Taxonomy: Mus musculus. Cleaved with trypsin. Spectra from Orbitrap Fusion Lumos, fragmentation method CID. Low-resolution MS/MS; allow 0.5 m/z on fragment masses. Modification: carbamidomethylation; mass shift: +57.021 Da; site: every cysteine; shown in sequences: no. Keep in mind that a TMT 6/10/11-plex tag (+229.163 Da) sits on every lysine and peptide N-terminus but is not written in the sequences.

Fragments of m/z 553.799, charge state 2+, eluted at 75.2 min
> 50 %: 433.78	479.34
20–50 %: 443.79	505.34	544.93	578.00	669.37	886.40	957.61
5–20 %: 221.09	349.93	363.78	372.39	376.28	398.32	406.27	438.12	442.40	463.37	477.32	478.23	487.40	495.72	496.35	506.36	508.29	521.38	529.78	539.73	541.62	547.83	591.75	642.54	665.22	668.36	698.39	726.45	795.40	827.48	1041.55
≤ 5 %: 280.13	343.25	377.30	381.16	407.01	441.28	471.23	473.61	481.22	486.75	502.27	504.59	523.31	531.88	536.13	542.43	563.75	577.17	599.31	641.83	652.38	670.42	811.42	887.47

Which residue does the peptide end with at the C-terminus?
Methionine (M).

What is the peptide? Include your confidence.
  LVNLGCAM, almost certain

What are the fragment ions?
y2	221.09
y3	381.16
y4	438.12
y6	665.22
b1	343.25
b2	442.40
b4	669.37
b5	726.45
b6	886.40
b7	957.61
b4-NH3	652.38
precursor-H2O++	544.93
b4 isotope	670.42
b6 isotope	887.47

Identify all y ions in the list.
y2, y3, y4 and y6.

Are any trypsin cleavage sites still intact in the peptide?
Zero.